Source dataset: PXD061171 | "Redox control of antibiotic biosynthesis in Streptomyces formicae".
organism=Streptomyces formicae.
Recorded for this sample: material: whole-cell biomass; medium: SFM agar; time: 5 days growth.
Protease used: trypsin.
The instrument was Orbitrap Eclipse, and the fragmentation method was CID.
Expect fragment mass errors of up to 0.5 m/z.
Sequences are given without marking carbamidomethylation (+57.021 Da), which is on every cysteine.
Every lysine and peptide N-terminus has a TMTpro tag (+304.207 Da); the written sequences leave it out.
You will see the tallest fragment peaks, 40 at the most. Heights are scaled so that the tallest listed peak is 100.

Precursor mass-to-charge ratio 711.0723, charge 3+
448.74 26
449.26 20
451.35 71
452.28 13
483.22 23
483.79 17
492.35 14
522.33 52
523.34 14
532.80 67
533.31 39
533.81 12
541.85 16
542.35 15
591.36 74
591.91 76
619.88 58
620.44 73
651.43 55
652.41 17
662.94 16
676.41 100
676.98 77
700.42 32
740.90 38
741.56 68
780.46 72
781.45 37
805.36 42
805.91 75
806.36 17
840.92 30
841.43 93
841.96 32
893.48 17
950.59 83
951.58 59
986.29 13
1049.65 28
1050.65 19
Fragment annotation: b6 2+ = 448.74, b2 = 449.26, y1 = 451.35, y1 iso1 = 452.28, b7-H2O 2+ = 483.22, b7 2+ = 492.35, y2 = 522.33, y2 iso1 = 523.34, b8 2+ = 541.85, b9 2+ = 591.36, b10 2+ = 619.88, y3 = 651.43, y3 iso1 = 652.41, b11 2+ = 676.41, b4 = 700.42, b12 2+ = 740.90, y4 = 780.46, y4 iso1 = 781.45, b13 2+ = 805.91, b14 2+ = 841.43, y13 2+ = 841.96, y5 = 893.48, y6 = 950.59, y6 iso1 = 951.58, y7 = 1049.65, y7 iso1 = 1050.65
Top hit: SGNHPVSVVGIEEAK
Confidence in the match: 0.99
Mods: only the fixed ones
Theoretical neutral mass: 2130.1930 Da
Intensity explained: 67%
Backbone bonds with an ion: 11 of 14
Source protein: Cholesterol esterase (KY5_5546, A0A291QGF0)
Stretches of unproven order: S1-G2, N3-H4, P5-V6